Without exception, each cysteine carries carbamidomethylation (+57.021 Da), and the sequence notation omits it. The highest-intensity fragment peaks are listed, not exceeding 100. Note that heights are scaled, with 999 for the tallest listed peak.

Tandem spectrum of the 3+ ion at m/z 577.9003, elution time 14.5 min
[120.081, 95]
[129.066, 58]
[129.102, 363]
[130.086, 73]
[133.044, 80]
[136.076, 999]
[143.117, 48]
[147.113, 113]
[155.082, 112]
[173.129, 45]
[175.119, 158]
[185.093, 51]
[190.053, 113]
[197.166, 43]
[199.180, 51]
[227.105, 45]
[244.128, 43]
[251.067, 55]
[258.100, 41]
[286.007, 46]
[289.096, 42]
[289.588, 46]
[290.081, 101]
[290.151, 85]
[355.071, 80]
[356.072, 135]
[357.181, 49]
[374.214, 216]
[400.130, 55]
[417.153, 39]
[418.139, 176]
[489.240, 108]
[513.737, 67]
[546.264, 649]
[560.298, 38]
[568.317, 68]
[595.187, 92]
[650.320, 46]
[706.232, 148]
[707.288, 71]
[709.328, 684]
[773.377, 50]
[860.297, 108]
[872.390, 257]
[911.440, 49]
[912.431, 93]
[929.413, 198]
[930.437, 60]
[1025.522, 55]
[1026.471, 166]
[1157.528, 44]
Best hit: CEQCQPGYYGDAQR [99%]
Modified residues: only the fixed ones | Calculated mass: 1730.6777 Da | Precursor error: +0.8 ppm | Protein match: Basement membrane-specific heparan sulfate proteoglycan core protein (HSPG2, P98160) | Location: 1187-1200 | Precursor neutral mass: 1730.679 Da | Residues whose order the peaks leave open: C1-E2, C4-Q5, A12-Q13
Explained peaks: y1 = 175.119, y3 = 374.214, y4 = 489.240, y5 = 546.264, y6 = 709.328, y7 = 872.390, y8 = 929.413, y9 = 1026.471, y9^2 = 513.737, b2 = 290.081, b3 = 418.139, b5 = 706.232, b7 = 860.297, b3-H2O = 400.130, a1 = 133.044, int(PG) = 155.082, int(QC) = 289.096, int(QCQ) = 417.153, immonium Y = 136.076

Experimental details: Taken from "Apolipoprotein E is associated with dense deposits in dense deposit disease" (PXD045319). Sample from Homo sapiens. The sample: material: laser-microdissected glomeruli (FFPE kidney biopsy). The enzyme used for digestion was trypsin.